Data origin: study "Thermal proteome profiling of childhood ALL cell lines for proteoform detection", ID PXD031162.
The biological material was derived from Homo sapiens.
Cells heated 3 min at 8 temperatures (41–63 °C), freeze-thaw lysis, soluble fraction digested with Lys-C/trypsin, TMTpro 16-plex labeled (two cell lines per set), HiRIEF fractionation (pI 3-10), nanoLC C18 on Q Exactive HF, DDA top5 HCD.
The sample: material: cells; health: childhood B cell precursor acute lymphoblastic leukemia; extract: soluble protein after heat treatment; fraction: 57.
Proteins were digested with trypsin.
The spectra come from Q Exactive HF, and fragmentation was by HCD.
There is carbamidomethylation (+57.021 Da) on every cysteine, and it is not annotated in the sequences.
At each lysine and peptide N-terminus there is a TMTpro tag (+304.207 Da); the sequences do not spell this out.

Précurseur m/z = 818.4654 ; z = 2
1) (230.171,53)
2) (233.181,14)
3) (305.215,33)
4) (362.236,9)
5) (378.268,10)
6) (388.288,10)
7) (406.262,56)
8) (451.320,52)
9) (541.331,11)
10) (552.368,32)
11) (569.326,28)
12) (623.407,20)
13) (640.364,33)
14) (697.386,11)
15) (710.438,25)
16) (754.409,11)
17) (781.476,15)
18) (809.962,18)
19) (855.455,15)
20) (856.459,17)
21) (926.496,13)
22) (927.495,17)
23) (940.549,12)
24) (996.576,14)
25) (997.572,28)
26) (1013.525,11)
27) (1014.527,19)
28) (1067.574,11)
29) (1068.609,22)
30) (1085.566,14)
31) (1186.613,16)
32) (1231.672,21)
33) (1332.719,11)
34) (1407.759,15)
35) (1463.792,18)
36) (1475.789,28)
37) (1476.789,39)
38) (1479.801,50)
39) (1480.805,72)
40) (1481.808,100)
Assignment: TYAGGTASATK (confident)
Monoisotopic mass: 1634.9125 Da
Share of listed intensity explained: 41%
Backbone bonds with an ion: 10 of 10
Protein match: Isoform 5 of Calpastatin (CAST, P20810-5)
Protein's organism: Homo sapiens
Precursor neutral mass: 1634.916 Da
Explained peaks: [(305.215, "tag ion"), (378.268, "a1+"), (406.262, "b1+"), (451.320, "y1+"), (541.331, "a2+"), (552.368, "y2+"), (569.326, "b2+"), (623.407, "y3+"), (640.364, "b3+"), (697.386, "b4+"), (710.438, "y4+"), (754.409, "b5+"), (781.476, "y5+"), (855.455, "b6+"), (856.459, "b6+ 13C"), (926.496, "b7+"), (996.576, "y8+"), (1013.525, "b8+")]